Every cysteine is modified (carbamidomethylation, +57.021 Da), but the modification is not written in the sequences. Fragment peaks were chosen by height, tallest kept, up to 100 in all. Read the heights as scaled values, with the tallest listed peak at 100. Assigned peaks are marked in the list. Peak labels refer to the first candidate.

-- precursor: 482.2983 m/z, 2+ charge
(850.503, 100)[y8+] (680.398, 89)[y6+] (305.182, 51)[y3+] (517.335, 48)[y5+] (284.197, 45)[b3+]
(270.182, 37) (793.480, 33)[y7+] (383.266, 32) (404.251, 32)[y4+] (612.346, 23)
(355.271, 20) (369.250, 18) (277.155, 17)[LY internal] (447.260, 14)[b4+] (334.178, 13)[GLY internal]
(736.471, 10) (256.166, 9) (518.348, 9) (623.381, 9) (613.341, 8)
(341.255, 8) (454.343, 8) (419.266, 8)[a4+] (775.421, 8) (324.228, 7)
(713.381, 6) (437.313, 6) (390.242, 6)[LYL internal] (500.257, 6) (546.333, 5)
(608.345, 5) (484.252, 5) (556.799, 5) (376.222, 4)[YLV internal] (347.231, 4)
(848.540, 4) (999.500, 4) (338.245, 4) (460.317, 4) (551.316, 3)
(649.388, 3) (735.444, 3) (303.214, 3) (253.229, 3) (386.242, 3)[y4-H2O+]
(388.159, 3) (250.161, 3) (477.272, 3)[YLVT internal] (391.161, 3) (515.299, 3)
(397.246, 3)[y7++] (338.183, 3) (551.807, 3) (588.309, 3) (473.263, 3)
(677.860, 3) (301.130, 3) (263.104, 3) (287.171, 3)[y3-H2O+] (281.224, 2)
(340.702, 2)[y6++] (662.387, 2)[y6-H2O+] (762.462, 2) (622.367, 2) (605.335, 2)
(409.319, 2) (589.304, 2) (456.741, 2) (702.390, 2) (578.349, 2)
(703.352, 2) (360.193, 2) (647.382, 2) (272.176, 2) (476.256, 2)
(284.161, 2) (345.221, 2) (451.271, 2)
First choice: LGLYLVTGK
Chance of being right: 0.99
Other possibilities: nothing close
Modified residues: none | Monoisotopic mass: 962.5801 Da | Precursor mass error: +2.1 ppm | Matched intensity: 58% | Bond coverage: 6 of 8 | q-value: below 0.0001 | Protein match: Lipoprotein (MXAN_1477, Q1DC89) | Position in protein: 307-315

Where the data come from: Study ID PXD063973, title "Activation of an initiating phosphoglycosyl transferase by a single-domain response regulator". Biological source: Myxococcus xanthus DK 1622. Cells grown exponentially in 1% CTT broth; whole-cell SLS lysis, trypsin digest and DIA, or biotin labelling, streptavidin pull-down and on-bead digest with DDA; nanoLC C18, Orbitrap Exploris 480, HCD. Experimental condition: strain: DK1622 background; material: cells. Protein cleavage by trypsin. Fragmentation by HCD; spectra measured on Orbitrap Exploris 480.